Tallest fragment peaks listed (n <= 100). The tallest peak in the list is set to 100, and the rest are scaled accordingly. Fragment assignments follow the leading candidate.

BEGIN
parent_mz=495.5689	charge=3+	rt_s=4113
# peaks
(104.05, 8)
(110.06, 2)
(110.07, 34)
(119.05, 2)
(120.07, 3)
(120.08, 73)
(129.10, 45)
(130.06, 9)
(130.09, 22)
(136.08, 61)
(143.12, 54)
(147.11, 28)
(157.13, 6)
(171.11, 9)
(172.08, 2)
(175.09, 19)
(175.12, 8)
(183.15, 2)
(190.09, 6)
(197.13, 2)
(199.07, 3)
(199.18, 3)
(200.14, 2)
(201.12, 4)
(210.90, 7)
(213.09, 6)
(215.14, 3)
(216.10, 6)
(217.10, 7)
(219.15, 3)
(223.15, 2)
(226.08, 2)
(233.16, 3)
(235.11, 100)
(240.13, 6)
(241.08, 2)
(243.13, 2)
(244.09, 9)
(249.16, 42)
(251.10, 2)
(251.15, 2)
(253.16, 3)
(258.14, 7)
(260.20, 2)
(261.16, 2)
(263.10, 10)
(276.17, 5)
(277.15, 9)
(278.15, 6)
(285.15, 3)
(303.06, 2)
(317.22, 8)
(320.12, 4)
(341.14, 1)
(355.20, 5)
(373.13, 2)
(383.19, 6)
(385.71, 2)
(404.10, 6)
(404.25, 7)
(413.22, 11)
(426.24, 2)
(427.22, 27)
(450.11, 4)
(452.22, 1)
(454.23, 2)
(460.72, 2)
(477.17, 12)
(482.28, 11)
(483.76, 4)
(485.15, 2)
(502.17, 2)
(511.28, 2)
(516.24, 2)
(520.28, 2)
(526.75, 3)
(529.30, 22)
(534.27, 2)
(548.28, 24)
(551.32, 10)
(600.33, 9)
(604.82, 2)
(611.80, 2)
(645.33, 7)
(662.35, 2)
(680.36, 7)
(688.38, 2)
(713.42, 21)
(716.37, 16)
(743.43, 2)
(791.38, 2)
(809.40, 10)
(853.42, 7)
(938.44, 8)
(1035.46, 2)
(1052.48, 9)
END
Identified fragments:
147.11 → y1 +K
404.25 → y3 +KE
551.32 → y4 +F
680.36 → y5 +E
1052.48 → y8 +QED
526.75 → y8^2+
611.80 → y10^2+ +GI
263.10 → b2 +DF
320.12 → b3 +G
129.10 → y1-H2O
130.09 → y1-NH3
258.14 → y2-H2O
662.35 → y5-H2O
1035.46 → y8-NH3
235.11 → a2
373.13 → int QED
502.17 → int QEDE
120.08 → immonium F
Peptide call: DFGIQEDEFKEK (0.95)
Modified residues: none; Elemental formula: C66H97N15O24; Calculated monoisotopic mass: 1483.6831 Da; Error: +1.2 ppm; Cleavages seen: 7 of 11; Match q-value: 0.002; Neutral mass: 1483.685 Da

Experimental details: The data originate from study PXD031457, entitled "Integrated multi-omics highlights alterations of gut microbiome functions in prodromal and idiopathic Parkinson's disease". Fecal proteins reduced (DTT), alkylated (iodoacetamide), SP3 bead clean-up, trypsin digestion, two peptide elution fractions; nanoLC on Acclaim PepMap C18 coupled via TriVersa NanoMate to Q Exactive HF, full MS 350-1550 m/z at 120,000 resolution, label-free. The digestion used trypsin. Acquisition was done on Q Exactive HF.